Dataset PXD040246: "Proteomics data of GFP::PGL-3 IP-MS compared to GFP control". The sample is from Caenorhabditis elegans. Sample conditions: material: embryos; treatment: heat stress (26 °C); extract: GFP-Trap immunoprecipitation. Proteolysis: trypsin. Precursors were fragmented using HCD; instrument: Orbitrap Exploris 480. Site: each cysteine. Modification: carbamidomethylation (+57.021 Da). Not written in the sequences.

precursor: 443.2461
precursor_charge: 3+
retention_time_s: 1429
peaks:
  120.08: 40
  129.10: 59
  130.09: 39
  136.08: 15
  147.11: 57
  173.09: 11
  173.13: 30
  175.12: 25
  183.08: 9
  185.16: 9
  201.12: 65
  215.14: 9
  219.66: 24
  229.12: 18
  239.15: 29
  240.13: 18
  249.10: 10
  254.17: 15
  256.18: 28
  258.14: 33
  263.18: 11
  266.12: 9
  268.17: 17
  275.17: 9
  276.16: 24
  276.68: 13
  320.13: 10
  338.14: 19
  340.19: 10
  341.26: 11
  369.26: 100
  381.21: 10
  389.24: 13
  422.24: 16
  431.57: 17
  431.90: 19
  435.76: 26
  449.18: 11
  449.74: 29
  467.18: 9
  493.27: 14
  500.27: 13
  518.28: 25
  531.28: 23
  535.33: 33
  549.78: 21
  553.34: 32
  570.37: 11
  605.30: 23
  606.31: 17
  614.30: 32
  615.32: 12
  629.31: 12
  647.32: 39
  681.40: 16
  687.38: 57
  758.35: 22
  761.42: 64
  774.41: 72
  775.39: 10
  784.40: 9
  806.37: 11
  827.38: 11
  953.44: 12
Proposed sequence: VRLPSQEEIEK
Chance of being right: 99%
Modified residues: none; Monoisotopic mass: 1326.7143 Da; Precursor error: +1.6 ppm; From protein: Ubiquitin carboxyl-terminal hydrolase 47 (CELE_T05H10.1, Q22240); Position in protein: 790-800; Species: Caenorhabditis elegans; Neutral mass: 1326.716 Da
Annotation: y1 = 147.11, y2 = 276.16, y3 = 389.24, y4 = 518.28, y5 = 647.32, y6 = 775.39, b2 = 256.18, b3 = 369.26, b5 = 553.34, b6 = 681.40, y1-H2O = 129.10, y1-NH3 = 130.09, y2-H2O = 258.14, y4-H2O = 500.27, y5-H2O = 629.31, y6-NH3 = 758.35, y10-NH3 2+ = 606.31, b2-NH3 = 239.15, b2-NH3 2+ = 120.08, b5-H2O = 535.33, b5-H2O 2+ = 268.17, a3 = 341.26